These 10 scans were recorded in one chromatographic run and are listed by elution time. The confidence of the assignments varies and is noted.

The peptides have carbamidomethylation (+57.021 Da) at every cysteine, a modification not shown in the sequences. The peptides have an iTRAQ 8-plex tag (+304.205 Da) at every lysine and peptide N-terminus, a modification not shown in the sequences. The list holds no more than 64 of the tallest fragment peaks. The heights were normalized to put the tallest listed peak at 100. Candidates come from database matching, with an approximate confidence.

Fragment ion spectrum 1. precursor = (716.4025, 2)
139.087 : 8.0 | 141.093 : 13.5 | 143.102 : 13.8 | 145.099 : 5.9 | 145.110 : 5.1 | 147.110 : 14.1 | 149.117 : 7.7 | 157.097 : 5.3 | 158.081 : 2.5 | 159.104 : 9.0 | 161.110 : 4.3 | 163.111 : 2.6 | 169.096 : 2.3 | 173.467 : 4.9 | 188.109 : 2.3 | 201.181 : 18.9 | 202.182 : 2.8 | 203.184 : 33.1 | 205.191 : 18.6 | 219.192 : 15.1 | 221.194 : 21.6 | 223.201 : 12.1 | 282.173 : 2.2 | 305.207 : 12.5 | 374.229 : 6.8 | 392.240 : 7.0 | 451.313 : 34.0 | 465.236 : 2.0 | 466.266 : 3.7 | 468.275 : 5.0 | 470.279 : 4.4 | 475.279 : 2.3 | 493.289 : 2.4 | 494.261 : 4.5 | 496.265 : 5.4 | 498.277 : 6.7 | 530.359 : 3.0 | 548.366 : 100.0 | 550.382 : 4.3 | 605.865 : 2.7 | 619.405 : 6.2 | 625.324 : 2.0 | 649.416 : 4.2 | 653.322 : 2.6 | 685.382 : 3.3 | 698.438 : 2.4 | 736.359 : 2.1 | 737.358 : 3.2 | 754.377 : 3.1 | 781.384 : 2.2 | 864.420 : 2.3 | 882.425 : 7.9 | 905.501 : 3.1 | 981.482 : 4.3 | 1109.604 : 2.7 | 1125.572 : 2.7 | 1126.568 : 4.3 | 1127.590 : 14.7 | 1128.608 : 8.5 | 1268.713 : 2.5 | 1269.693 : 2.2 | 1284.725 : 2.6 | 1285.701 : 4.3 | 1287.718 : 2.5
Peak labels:
392.24: b_1
451.31: y_1
475.28: b_2-H2O
493.29: b_2
550.38: y_2
625.32: a_3
653.32: b_3
736.36: b_4-H2O
754.38: b_4
864.42: b_5-H2O
882.43: b_5
981.48: b_6
Best match: STCTQVK 85%
PTMs: only the fixed ones | Matched intensity: 14% | Measured neutral mass: 1430.790 Da

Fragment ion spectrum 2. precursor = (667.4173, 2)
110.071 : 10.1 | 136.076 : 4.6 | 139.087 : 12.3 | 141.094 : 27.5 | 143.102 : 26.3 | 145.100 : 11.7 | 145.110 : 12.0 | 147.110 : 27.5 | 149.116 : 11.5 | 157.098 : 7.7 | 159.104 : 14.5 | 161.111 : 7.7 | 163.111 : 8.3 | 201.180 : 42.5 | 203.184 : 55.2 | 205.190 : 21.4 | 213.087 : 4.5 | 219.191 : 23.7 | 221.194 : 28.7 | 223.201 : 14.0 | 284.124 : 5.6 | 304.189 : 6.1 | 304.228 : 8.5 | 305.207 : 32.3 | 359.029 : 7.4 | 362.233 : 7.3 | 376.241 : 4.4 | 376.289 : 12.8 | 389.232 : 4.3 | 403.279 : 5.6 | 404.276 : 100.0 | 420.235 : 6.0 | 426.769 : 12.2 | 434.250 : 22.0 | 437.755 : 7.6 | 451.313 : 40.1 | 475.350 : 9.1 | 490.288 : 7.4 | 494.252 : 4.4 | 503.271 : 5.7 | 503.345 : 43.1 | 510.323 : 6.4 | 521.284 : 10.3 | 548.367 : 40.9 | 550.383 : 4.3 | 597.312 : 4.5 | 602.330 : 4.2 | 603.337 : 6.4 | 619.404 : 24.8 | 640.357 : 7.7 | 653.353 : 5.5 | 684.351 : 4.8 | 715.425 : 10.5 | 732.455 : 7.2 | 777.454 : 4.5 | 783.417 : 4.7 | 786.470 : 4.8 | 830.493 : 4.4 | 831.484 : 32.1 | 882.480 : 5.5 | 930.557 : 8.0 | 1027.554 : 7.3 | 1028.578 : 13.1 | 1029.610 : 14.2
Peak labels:
284.12: internal PDA
376.29: a_1
404.28: b_1
451.31: y_1
475.35: a_2
503.35: b_2
548.37: y_2
619.40: y_3
715.43: b_4
786.47: b_5
831.48: y_5
930.56: y_6
Best match: VVPDAPK 95%
PTMs: only the fixed ones | Matched intensity: 35% | Measured neutral mass: 1332.820 Da

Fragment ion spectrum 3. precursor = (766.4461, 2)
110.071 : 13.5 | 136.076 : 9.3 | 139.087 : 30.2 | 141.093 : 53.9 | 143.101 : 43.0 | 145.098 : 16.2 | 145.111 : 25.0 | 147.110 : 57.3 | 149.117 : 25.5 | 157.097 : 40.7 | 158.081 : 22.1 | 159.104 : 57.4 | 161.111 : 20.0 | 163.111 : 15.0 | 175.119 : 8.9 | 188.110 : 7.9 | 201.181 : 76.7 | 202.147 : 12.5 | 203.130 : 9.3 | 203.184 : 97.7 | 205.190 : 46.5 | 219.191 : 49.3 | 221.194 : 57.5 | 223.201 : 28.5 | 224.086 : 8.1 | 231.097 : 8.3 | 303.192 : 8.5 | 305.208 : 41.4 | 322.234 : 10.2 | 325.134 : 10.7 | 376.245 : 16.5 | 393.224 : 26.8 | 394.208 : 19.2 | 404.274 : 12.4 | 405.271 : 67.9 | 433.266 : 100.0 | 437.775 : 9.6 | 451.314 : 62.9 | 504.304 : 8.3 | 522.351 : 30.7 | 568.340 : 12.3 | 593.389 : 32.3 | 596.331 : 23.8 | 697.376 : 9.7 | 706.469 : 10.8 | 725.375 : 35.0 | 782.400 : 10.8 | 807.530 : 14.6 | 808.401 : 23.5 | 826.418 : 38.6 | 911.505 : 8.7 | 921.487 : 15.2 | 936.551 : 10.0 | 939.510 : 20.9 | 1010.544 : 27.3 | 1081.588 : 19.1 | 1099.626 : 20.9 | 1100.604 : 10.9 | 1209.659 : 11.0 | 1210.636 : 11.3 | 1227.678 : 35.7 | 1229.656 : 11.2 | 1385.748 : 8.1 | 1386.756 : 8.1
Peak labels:
136.08: immonium Y
405.27: a_1
433.27: b_1
451.31: y_1
522.35: y_2
568.34: a_2
593.39: y_3
596.33: b_2
697.38: a_3
706.47: y_4
725.38: b_3
807.53: y_5
808.40: b_4-H2O
826.42: b_4
911.51: a_5
921.49: b_5-H2O
936.55: y_6
939.51: b_5
1010.54: b_6
1081.59: b_7
1099.63: y_7
Best match: QYETIAAK 99%
PTMs: only the fixed ones | Matched intensity: 35% | Measured neutral mass: 1530.878 Da

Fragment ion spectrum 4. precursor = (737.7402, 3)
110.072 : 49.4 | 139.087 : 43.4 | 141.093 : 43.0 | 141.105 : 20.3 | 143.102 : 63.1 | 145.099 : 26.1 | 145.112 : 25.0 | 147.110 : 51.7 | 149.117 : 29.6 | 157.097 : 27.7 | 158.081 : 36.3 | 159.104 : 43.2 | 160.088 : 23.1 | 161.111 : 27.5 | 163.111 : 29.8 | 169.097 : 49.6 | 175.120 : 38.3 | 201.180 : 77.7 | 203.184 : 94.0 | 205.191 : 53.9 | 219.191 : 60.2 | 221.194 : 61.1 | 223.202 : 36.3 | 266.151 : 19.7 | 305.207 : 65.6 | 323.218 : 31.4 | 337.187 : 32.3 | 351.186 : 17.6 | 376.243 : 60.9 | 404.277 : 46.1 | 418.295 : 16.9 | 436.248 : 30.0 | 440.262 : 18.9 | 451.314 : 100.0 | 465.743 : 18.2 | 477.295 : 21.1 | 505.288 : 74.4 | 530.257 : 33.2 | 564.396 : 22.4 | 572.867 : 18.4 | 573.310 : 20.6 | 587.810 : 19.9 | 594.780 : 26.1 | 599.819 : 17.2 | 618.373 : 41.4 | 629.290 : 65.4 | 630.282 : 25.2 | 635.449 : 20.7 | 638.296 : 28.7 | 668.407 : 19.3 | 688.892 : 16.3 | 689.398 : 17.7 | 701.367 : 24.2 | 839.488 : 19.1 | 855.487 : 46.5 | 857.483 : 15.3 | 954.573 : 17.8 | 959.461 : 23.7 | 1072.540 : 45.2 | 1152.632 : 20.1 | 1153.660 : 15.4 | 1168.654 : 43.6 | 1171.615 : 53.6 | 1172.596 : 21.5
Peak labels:
110.07: immonium H
351.19: b_3^2+
436.25: b_1
451.31: y_1
465.74: b_5^2+
530.26: b_6^2+
564.40: y_2
573.31: b_2
594.78: b_7^2+
629.29: b_8-H2O^2+
638.30: b_8^2+
701.37: b_3
Best match: MHQTQEESVVTAIK as its M+2 isotope 99%
PTMs: only the fixed ones | Matched intensity: 19% | Measured neutral mass: 2210.199 Da (M+2 peak)

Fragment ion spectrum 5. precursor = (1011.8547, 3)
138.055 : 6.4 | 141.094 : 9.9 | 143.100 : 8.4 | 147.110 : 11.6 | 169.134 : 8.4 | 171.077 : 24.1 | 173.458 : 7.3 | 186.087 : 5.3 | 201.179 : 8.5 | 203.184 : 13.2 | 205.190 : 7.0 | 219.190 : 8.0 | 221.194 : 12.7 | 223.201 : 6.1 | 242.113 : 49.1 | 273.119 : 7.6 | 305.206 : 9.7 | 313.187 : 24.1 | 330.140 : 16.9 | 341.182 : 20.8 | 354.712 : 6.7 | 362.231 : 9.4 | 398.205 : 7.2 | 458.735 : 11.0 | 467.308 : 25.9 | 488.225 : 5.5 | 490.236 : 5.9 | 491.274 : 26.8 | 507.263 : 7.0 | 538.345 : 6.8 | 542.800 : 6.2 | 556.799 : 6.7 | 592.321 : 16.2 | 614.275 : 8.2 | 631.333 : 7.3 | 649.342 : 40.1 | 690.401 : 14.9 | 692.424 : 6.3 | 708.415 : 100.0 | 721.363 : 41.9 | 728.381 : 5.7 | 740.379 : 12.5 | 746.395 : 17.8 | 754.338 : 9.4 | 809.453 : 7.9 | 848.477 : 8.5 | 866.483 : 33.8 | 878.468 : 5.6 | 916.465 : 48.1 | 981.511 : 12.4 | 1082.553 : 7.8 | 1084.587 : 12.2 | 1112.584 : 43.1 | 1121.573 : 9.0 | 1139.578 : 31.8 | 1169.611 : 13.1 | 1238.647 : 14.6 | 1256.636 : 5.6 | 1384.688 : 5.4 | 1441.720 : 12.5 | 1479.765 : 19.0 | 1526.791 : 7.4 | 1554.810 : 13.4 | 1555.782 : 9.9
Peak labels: -
Best match: unknown
Measured neutral mass: 3032.542 Da

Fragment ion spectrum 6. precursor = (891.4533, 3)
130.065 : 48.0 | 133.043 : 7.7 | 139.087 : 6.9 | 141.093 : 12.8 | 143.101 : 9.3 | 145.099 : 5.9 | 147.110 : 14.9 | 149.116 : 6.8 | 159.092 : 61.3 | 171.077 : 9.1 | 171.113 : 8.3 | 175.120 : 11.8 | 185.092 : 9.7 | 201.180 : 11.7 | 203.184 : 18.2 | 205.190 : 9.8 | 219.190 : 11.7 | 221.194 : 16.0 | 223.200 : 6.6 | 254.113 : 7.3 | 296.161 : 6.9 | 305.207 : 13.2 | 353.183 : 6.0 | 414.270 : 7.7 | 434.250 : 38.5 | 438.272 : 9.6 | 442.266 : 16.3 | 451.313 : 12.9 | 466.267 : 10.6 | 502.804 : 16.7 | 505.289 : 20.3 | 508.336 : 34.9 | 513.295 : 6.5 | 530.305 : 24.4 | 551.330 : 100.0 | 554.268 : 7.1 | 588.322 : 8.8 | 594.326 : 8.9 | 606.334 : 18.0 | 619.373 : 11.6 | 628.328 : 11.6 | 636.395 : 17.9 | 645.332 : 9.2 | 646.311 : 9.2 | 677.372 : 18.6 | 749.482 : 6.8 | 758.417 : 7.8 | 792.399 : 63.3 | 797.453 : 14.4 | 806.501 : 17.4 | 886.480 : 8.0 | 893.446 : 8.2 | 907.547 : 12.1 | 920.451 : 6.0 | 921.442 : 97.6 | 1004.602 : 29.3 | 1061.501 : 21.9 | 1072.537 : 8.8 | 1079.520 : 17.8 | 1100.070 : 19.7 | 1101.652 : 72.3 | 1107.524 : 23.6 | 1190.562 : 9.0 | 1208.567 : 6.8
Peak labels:
133.04: immonium C(cam)
159.09: immonium W
171.11: internal GL
296.16: internal TPP
353.18: internal PPTG
434.25: b_1
451.31: y_1
466.27: internal PPTGL
502.80: y_7^2+
505.29: b_2
508.34: y_2
551.33: y_8^2+
588.32: b_3-H2O
594.33: internal PPTGLQ
606.33: b_3
619.37: y_3-NH3
636.40: y_3
677.37: b_4
749.48: y_4
792.40: b_5
806.50: y_5
893.45: a_6
907.55: y_6
921.44: b_6
1004.60: y_7
1079.52: a_7
1101.65: y_8
1107.52: b_7
1190.56: b_8-H2O
1208.57: b_8
Best match: EATADEWTTCTPPTGLQGK as its M+1 isotope 99%
PTMs: only the fixed ones | Matched intensity: 65% | Measured neutral mass: 2671.338 Da (M+1 peak)

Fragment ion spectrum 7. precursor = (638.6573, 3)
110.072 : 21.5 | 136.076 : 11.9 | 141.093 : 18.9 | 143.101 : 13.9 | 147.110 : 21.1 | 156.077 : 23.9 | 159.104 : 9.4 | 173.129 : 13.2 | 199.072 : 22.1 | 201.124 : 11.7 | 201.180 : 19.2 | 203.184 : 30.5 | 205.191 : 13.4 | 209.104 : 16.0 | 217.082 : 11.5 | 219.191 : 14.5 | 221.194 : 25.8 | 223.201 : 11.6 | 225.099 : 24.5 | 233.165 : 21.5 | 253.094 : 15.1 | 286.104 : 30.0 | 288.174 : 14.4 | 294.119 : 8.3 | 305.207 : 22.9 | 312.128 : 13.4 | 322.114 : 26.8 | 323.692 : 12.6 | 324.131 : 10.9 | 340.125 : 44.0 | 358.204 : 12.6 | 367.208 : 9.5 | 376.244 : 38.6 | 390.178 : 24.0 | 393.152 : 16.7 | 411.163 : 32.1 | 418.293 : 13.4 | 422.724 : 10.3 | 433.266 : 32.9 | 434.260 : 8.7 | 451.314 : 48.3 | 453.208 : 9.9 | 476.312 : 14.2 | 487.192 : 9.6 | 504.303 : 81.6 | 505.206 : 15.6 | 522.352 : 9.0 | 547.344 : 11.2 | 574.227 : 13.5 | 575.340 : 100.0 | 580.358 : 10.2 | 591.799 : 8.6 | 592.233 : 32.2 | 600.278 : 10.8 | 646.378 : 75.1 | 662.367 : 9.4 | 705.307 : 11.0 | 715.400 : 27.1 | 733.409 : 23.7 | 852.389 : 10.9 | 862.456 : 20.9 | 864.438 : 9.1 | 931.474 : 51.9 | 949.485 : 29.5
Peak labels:
110.07: immonium H
136.08: immonium Y
173.13: internal SL-CO
199.07: internal SE-H2O
201.12: internal SL
209.10: internal HA
217.08: internal SE
322.11: internal SN(deam)H-H2O
324.13: internal N(deam)HA
340.13: internal SN(deam)H
376.24: b_1
390.18: y_3
411.16: internal SN(deam)HA
433.27: b_2
453.21: internal ISN(deam)H
476.31: a_3
487.19: y_4-H2O
504.30: b_3
505.21: y_4
547.34: a_4
574.23: y_5-H2O
575.34: b_4
592.23: y_5
646.38: b_5
705.31: y_6
715.40: b_6-H2O
733.41: b_6
852.39: y_7
862.46: b_7
931.47: b_8-H2O
949.49: b_8
Best match: AGAAASESLFISN(deam)HAY 98%
PTMs: deamidation on N13 | Matched intensity: 61% | Measured neutral mass: 1912.950 Da

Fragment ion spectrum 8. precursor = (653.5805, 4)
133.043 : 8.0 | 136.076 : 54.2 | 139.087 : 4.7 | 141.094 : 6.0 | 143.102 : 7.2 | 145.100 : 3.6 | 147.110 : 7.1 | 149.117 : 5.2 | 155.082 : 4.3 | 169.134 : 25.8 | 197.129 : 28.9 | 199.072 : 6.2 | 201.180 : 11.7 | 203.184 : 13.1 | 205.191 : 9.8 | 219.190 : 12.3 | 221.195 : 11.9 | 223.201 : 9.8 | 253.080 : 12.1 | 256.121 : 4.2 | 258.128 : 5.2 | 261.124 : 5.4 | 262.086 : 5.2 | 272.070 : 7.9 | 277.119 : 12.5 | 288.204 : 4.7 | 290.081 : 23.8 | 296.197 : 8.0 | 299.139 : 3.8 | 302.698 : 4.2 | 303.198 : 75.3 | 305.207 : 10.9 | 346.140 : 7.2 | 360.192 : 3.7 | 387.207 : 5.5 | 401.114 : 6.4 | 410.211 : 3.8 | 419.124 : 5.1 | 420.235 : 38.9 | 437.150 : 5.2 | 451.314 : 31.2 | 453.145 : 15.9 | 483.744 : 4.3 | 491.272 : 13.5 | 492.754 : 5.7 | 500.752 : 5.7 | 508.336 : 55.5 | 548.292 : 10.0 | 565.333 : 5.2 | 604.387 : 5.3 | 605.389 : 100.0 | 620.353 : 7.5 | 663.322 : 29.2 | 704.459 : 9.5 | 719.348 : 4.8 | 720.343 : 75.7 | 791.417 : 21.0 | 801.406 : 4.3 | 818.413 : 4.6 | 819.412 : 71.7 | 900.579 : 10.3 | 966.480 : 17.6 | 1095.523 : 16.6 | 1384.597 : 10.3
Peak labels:
133.04: immonium C(cam)
136.08: immonium Y
155.08: internal PG
169.13: internal PV-CO
197.13: internal PV
261.12: internal YP
262.09: internal EC-CO
272.07: internal EC-H2O
277.12: internal FE
290.08: internal EC
296.20: internal PVV
303.20: y_3^2+
360.19: internal YPV
401.11: internal ECE-H2O
419.12: internal ECE
420.24: b_1
437.15: internal FEC
451.31: y_1
453.15: internal CEY
491.27: b_2
508.34: y_2
548.29: b_3
605.39: y_3
663.32: b_4
704.46: y_4
720.34: b_5
791.42: a_6
801.41: b_6-H2O
819.41: b_6
900.58: y_6
966.48: b_7
1095.52: b_8
1384.60: b_10
Best match: DAGDGVFECEYYPVVPGK as its M+1 isotope 99%
PTMs: only the fixed ones | Matched intensity: 79% | Measured neutral mass: 2610.293 Da (M+1 peak)

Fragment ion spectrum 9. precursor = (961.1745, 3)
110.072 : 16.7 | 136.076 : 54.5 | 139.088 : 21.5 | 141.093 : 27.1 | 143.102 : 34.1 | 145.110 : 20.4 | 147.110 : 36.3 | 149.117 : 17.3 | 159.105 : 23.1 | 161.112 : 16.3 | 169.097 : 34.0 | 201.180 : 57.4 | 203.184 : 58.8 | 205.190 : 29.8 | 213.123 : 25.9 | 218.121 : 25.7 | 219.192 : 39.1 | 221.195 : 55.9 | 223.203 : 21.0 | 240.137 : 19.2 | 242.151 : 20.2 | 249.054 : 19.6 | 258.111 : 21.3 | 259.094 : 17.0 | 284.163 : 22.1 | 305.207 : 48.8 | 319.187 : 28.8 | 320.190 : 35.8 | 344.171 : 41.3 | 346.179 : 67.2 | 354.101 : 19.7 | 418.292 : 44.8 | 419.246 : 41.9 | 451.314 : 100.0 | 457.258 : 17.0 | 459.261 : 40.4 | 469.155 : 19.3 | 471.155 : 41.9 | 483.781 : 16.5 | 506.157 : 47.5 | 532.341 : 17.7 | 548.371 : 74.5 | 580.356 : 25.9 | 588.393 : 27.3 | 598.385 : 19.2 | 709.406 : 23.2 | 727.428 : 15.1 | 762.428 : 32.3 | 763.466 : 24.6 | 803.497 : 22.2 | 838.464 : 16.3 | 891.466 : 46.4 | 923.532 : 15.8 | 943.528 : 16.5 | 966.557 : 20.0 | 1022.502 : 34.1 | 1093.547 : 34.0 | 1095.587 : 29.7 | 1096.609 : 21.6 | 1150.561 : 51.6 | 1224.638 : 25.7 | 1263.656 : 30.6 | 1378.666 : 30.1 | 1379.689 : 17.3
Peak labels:
136.08: immonium Y
418.29: b_1
451.31: y_1
580.36: y_2
588.39: b_3
709.41: y_3
803.50: b_5
923.53: y_5
966.56: b_6
1095.59: b_7
1224.64: b_8
Best match: IGITNYEEYSLIQETIEEK as its M+1 isotope 70%; alternatively IGITNYEEYSLIQ(deam)ETIEEK 30%
The extra dalton could be deamidation or an isotope peak.
Measured neutral mass: 2880.502 Da (M+1 peak)

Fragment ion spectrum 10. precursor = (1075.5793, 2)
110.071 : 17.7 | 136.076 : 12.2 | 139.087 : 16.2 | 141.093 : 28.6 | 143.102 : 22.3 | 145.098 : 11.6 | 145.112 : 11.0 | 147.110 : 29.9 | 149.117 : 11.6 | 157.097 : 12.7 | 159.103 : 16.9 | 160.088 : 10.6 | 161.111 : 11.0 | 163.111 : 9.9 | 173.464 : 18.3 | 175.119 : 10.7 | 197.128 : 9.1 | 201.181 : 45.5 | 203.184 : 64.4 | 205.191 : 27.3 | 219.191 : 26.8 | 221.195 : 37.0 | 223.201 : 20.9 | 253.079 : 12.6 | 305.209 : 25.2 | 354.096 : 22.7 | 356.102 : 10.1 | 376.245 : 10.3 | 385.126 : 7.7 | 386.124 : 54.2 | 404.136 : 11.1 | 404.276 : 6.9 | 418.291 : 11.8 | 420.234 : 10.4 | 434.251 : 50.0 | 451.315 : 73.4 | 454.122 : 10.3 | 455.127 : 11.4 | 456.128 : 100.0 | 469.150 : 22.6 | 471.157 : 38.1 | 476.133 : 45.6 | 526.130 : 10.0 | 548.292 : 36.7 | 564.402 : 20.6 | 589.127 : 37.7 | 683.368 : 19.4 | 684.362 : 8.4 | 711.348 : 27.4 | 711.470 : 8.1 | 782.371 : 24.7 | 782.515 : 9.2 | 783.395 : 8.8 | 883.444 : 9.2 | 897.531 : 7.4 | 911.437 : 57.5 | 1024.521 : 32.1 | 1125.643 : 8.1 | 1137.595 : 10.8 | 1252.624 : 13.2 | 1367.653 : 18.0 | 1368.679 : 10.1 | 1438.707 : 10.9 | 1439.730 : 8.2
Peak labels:
136.08: immonium Y
305.21: tag ion
434.25: b_1
451.32: y_1
548.29: b_2
564.40: y_2
683.37: a_3
711.35: b_3
711.47: y_3
782.52: y_4
883.44: a_5
897.53: y_5
911.44: b_5
1024.52: b_6
1125.64: y_7
1137.60: b_7
1252.62: b_8
1367.65: b_9
1438.71: b_10
Best match: ENYAELLDDAFLK as its M+1 isotope 99%
PTMs: only the fixed ones | Matched intensity: 32% | Measured neutral mass: 2149.144 Da (M+1 peak)

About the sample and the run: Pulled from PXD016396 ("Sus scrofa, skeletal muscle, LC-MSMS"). Sample from Sus scrofa domesticus. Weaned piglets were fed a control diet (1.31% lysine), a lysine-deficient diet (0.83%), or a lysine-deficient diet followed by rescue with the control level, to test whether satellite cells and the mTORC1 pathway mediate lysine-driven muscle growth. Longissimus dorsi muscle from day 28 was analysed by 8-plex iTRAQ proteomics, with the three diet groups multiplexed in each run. Experimental condition: run type: fraction series; strain: Duroc x Landrace x Large White crossbred; material: longissimus dorsi skeletal muscle; multiplexed diets: control (1.31% lysine), lysine deficiency (0.83% lysine), lysine rescue, pooled reference; fraction: 10. Protein cleavage by trypsin. Mass spectrometer: Orbitrap Fusion. Fragmentation method: HCD.